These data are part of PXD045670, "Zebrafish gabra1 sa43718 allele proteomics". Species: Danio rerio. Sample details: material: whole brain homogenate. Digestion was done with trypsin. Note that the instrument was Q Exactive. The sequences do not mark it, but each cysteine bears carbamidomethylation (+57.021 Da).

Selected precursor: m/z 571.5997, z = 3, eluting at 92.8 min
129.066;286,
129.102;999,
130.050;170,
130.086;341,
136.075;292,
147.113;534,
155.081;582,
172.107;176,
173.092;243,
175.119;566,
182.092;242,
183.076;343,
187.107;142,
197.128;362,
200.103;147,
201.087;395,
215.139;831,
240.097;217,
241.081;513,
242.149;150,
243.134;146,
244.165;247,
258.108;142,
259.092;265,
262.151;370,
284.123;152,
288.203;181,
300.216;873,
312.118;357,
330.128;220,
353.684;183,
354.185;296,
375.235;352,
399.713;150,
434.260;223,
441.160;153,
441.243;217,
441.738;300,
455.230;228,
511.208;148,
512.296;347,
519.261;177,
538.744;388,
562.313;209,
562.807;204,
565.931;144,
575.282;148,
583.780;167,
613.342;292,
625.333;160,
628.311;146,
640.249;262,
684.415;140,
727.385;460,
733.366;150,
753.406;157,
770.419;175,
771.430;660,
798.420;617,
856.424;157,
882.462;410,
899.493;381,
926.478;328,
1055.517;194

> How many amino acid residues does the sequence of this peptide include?
15 amino acid residues.

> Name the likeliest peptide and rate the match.
QAEEAEEQANTHLSR (prob. 0.99)

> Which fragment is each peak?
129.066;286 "?",
129.102;999 "?",
130.050;170 "?",
130.086;341 "?",
136.075;292 "?",
147.113;534 "?",
155.081;582 "?",
172.107;176 "a2",
173.092;243 "?",
175.119;566 "y1",
182.092;242 "b2-H2O",
183.076;343 "b2-NH3",
187.107;142 "?",
197.128;362 "?",
200.103;147 "b2",
201.087;395 "?",
215.139;831 "?",
240.097;217 "?",
241.081;513 "?",
242.149;150 "?",
243.134;146 "?",
244.165;247 "?",
258.108;142 "?",
259.092;265 "?",
262.151;370 "y2",
284.123;152 "?",
288.203;181 "?",
300.216;873 "?",
312.118;357 "b3-NH3",
330.128;220 "internal-AEE",
353.684;183 "?",
354.185;296 "?",
375.235;352 "y3",
399.713;150 "y7^2",
434.260;223 "?",
441.160;153 "b4-NH3",
441.243;217 "?",
441.738;300 "?",
455.230;228 "y8-NH3^2",
511.208;148 "b5-H2O",
512.296;347 "y4",
519.261;177 "y9-H2O^2",
538.744;388 "?",
562.313;209 "?",
562.807;204 "?",
565.931;144 "?",
575.282;148 "?",
583.780;167 "y10-H2O^2",
613.342;292 "y5",
625.333;160 "?",
628.311;146 "y11^2",
640.249;262 "b6-H2O",
684.415;140 "?",
727.385;460 "y6",
733.366;150 "?",
753.406;157 "?",
770.419;175 "?",
771.430;660 "?",
798.420;617 "y7",
856.424;157 "?",
882.462;410 "?",
899.493;381 "?",
926.478;328 "y8",
1055.517;194 "y9"